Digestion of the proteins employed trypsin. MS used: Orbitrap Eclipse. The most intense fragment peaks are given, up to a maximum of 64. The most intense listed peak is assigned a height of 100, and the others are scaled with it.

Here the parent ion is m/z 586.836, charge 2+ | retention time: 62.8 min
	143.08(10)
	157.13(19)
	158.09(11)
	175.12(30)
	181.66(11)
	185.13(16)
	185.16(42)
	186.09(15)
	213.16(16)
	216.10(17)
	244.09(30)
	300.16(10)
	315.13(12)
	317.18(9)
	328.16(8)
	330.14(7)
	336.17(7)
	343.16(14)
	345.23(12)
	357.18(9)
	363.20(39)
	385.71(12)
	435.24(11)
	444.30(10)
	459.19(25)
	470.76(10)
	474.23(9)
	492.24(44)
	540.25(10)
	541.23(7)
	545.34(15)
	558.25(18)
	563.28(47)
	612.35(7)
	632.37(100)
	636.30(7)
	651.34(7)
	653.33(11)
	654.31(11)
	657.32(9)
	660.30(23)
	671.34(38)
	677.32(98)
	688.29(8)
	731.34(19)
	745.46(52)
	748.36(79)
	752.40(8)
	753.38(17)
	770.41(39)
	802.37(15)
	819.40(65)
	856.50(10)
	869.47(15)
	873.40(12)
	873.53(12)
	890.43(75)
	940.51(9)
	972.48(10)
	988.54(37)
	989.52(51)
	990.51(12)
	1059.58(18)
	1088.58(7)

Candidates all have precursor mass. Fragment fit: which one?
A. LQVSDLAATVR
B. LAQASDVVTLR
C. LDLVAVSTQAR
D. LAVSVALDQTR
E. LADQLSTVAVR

Option E. b and y ions matched: 2 for A, 4 for B, 2 for C, 4 for D and 11 for E.

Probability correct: 99%
Fragment assignments:
* 157.13 = a2
* 158.09 = y1-NH3
* 175.12 = y1
* 185.13 = b2
* 300.16 = b3
* 315.13 = ADQ internal
* 345.23 = y3
* 357.18 = DQL internal
* 444.30 = y4
* 545.34 = y5
* 632.37 = y6
* 745.46 = y7
* 856.50 = y8-NH3
* 873.53 = y8
* 988.54 = y9
* 1059.58 = y10
Probable co-eluting peptide: LVSQNEVVAAANAESTR, 3+, precursor 586.97. Ions: b2 213.16, y3 363.20, y4 492.24, y5 563.28, b6 671.34, y6 677.32, y7 748.36, b7 770.41, y8 819.40, b8 869.47, y9 890.43, b9 940.51, y11 1088.58